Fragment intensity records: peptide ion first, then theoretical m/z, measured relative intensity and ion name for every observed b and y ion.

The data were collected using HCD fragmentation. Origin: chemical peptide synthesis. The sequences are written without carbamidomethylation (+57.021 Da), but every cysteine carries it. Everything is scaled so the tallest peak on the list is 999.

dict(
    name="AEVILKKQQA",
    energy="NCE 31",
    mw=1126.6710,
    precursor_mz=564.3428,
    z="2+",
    mass=[201.087, 218.114, 300.155, 346.172, 358.227, 413.239, 414.769, 455.790, 464.303, 474.267, 519.819, 526.324, 528.824, 602.362, 654.419, 715.446, 782.513, 828.530, 910.572, 927.599],
    ab=[999, 67, 680, 47, 72, 194, 205, 59, 450, 268, 87, 38, 239, 402, 10, 608, 39, 396, 115, 191],
    ion=["b2", "y2", "b3", "y3", "y6²⁺", "b4", "y7²⁺", "b8²⁺", "y8²⁺", "y4", "b9²⁺", "b5", "y9²⁺", "y5", "b6", "y6", "b7", "y7", "b8", "y8"]
)

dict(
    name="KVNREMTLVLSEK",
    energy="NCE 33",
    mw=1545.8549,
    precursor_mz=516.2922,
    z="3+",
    mass=[147.113, 228.171, 249.661, 276.155, 288.174, 314.182, 363.187, 379.703, 430.226, 476.271, 486.768, 498.315, 536.303, 575.340, 592.845, 603.332, 627.357, 636.361, 660.353, 688.424, 700.882, 709.887, 758.398, 789.472, 859.445, 920.512, 972.530, 1049.555, 1071.598],
    ab=[491, 22, 10, 152, 12, 45, 404, 30, 107, 371, 301, 16, 254, 334, 78, 31, 75, 41, 645, 157, 101, 999, 41, 111, 48, 18, 98, 20, 65],
    ion=["y1", "b2", "b4²⁺", "y2", "y5²⁺", "b5²⁺", "y3", "b6²⁺", "b7²⁺", "y4", "b8²⁺", "b4", "b9²⁺", "y5", "b10²⁺", "y10²⁺", "b5", "b11²⁺", "y11²⁺", "y6", "b12²⁺", "y12²⁺", "b6", "y7", "b7", "y8", "b8", "y9", "b9"]
)

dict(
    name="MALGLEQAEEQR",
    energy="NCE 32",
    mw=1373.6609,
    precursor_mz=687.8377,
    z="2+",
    mass=[175.119, 203.085, 303.178, 316.169, 373.190, 432.220, 445.204, 486.274, 501.746, 530.257, 561.263, 586.799, 632.300, 760.358, 814.413, 889.401, 1002.485, 1059.506, 1172.591, 1243.628],
    ab=[109, 640, 190, 133, 197, 177, 12, 30, 30, 13, 220, 86, 406, 486, 16, 853, 260, 999, 240, 81],
    ion=["y1", "b2", "y2", "b3", "b4", "y3", "y7²⁺", "b5", "y8²⁺", "y9²⁺", "y4", "y10²⁺", "y5", "y6", "b8", "y7", "y8", "y9", "y10", "y11"]
)

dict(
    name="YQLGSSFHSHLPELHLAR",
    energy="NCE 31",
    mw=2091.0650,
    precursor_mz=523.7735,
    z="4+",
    mass=[175.119, 248.653, 292.129, 305.195, 359.240, 405.213, 418.243, 437.242, 474.785, 496.299, 544.286, 563.294, 586.830, 600.988, 609.383, 655.360, 728.894, 738.426, 772.410, 815.926, 835.478, 844.437],
    ab=[116, 110, 631, 70, 167, 34, 999, 37, 42, 257, 50, 556, 36, 663, 224, 134, 161, 111, 60, 59, 915, 440],
    ion=["y1", "y4²⁺", "b2", "y5²⁺", "y3", "b3", "y7²⁺", "y11³⁺", "y8²⁺", "y4", "y14³⁺", "y15³⁺", "y10²⁺", "y16³⁺", "y5", "y11²⁺", "y12²⁺", "y6", "y13²⁺", "y14²⁺", "y7", "y15²⁺"]
)

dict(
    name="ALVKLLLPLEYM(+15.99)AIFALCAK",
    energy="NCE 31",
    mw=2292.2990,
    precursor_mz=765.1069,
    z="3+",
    mass=[147.113, 185.128, 218.150, 284.197, 378.181, 412.292, 424.802, 491.265, 520.767, 525.376, 545.865, 562.302, 638.460, 709.370, 751.544, 771.888, 822.454, 893.491, 961.681, 1040.527, 1090.723, 1203.590, 1253.787],
    ab=[91, 160, 111, 53, 406, 47, 163, 255, 31, 144, 115, 400, 372, 923, 999, 111, 459, 554, 164, 163, 398, 106, 51],
    ion=["y1", "b2", "y2", "b3", "y3", "b4", "b8²⁺", "y4", "y9²⁺", "b5", "b10²⁺", "y5", "b6", "y6", "b7", "y13²⁺", "y7", "y8", "b9", "y9", "b10", "y10", "b11"]
)

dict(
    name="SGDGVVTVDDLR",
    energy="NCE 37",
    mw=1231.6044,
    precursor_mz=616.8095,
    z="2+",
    mass=[145.061, 175.119, 260.088, 288.203, 317.109, 403.230, 416.178, 515.246, 518.257, 617.325, 718.373, 817.441, 916.510, 973.531, 1088.558],
    ab=[206, 164, 154, 999, 277, 211, 125, 8, 73, 145, 570, 888, 65, 99, 18],
    ion=["b2", "y1", "b3", "y2", "b4", "y3", "b5", "b6", "y4", "y5", "y6", "y7", "y8", "y9", "y10"]
)

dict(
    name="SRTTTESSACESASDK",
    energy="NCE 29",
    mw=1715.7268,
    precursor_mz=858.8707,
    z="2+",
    mass=[147.113, 262.140, 349.172, 420.209, 507.241, 796.314, 921.427, 1081.458, 1210.500, 1297.532, 1368.570, 1473.601, 1570.629],
    ab=[542, 434, 803, 305, 799, 329, 541, 299, 649, 332, 798, 300, 999],
    ion=["y1", "y2", "y3", "y4", "y5", "y7", "b9", "b10", "b11", "b12", "b13", "y14", "b15"]
)